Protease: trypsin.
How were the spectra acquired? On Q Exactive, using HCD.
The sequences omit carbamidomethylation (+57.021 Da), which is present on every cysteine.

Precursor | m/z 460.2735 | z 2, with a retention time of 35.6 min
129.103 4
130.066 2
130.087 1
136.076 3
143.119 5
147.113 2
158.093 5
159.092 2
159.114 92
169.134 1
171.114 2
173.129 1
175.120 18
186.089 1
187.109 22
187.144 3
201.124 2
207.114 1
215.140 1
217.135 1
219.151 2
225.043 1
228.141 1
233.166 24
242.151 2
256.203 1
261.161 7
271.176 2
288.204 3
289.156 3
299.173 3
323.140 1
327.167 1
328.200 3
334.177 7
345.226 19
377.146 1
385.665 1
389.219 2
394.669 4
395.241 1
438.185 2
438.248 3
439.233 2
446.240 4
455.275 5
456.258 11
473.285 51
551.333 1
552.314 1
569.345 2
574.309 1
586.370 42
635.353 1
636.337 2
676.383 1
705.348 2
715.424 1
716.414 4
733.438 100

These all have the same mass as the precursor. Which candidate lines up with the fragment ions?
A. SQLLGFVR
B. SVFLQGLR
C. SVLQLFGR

Answer B: SVFLQGLR.

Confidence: 99%
Assigned peaks:
y(1): 175.12
y(2): 288.20
y(3): 345.23
y(4): 473.29
y(5): 586.37
y(6): 733.44
b(2): 187.11
b(3): 334.18
y(1)-NH3: 158.09
y(2)-NH3: 271.18
y(3)-NH3: 328.20
y(4)-H2O: 455.28
y(4)-NH3: 456.26
y(5)-NH3: 569.35
y(6)-NH3: 716.41
a(2): 159.11
int(GL-CO): 143.12
int(GL): 171.11
int(QG): 186.09
int(FL-CO): 233.17
int(LQ): 242.15
int(FL): 261.16
int(LQG): 299.17
int(FLQ): 389.22
int(FLQG): 446.24